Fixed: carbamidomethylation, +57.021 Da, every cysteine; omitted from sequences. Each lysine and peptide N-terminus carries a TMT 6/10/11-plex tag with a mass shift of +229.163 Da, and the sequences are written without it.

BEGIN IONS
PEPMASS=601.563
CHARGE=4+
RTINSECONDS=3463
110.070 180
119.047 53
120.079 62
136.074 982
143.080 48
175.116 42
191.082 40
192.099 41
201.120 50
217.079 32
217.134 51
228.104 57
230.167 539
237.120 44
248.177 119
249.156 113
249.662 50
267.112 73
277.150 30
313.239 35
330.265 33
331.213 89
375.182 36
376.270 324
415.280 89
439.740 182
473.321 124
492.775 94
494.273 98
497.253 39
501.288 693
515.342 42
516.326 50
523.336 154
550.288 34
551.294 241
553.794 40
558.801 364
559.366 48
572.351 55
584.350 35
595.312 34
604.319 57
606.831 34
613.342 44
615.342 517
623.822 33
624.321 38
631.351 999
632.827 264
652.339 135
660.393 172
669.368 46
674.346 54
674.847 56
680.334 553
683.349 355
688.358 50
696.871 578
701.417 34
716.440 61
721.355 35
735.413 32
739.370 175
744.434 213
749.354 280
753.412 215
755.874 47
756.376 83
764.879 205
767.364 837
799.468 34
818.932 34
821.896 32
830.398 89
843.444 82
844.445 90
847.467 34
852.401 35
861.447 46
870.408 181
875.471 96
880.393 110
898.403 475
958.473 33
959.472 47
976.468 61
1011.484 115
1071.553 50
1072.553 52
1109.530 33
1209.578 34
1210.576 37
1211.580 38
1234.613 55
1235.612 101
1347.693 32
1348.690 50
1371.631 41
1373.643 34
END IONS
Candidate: TYGESMLYLDGQRHFK
ID confidence: 0.99
Modifications: only the fixed ones; Elemental formula: C103[13C]8H169N25[15N]2O30S; Precursor neutral mass: 2402.223 Da
Fragment matches:
136.074  imm(Y)
767.364  b5+
501.288  y6++
696.871  y9++
680.334  b4+
230.167  whole tag
615.342  y8++
898.403  b6+
558.801  y7++
376.270  y1+
749.354  b5-H2O+
551.294  b3+
753.412  y10++
870.408  a6+
110.070  imm(H)
739.370  a5+
660.393  y3+
523.336  y2+
652.339  a4+
1011.484  b7+
249.156  internal LY-CO
880.393  b6-H2O+
494.273  b2+
492.775  y6-NH3++
331.213  b1+
120.079  imm(F)
688.358  y9-NH3++
818.932  y11++
606.831  y8-NH3++
799.468  y4-NH3+
550.288  y7-NH3++
217.079  internal ES
277.150  internal LY

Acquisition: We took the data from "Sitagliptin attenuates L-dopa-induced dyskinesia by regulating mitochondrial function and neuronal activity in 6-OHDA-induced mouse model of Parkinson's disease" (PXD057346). Sample species: Mus musculus. Experimental condition: run type: fraction series; material: striatum; mixed conditions: vehicle + L-dopa and sitagliptin + L-dopa; fraction: fraction 09. Proteins were subjected to digestion with trypsin. MS instrument: Orbitrap Exploris 240 | fragmentation: HCD.